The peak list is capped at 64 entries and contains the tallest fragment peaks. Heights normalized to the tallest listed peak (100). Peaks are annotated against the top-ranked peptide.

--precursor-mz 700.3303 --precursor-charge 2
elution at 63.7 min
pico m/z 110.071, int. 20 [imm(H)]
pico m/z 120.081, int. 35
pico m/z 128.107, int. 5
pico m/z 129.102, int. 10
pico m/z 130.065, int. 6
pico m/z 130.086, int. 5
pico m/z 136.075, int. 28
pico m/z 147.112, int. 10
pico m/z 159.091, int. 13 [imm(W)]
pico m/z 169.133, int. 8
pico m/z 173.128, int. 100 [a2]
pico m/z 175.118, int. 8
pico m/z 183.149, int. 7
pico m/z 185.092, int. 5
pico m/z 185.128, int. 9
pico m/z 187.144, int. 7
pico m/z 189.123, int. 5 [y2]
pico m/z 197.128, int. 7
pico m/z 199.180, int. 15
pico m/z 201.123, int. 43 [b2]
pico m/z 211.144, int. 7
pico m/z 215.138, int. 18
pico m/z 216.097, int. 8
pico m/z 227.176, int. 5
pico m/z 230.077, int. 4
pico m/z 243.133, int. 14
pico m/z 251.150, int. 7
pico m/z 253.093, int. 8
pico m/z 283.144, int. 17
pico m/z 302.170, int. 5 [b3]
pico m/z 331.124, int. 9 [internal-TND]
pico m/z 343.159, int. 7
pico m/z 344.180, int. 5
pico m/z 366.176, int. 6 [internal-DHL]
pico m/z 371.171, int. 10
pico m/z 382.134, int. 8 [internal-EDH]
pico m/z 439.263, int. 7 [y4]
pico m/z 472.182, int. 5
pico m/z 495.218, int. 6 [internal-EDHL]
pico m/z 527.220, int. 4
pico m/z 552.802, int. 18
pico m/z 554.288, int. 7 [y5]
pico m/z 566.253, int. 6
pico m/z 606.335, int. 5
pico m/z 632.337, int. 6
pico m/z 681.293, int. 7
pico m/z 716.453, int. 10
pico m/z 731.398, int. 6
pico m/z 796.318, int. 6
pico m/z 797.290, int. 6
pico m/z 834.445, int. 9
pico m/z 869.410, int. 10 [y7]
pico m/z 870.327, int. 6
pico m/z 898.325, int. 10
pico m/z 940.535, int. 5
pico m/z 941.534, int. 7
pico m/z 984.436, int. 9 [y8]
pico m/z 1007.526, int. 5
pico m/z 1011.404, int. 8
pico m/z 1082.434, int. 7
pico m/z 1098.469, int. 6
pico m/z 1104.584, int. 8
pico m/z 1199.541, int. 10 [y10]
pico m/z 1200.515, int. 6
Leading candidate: SLTNDWEDHLAV
Chance of being right: 99%
Next best: none close
PTMs: none
Theoretical neutral mass: 1398.6416 Da
Precursor error: +3.2 ppm
Explained intensity: 38%
Cleavages seen: 7 of 11
Measured neutral mass: 1398.646 Da
Order taken from the database: S1-L2, W6-E7, H9-L10, A11-V12

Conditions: The sample material stems from Homo sapiens. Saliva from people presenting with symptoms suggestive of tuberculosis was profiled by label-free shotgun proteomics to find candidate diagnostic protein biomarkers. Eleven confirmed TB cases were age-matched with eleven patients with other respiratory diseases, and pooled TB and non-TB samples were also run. Conditions of this sample: material: saliva. The enzyme used for digestion was trypsin. MS/MS on Q Exactive, fragmentation by HCD.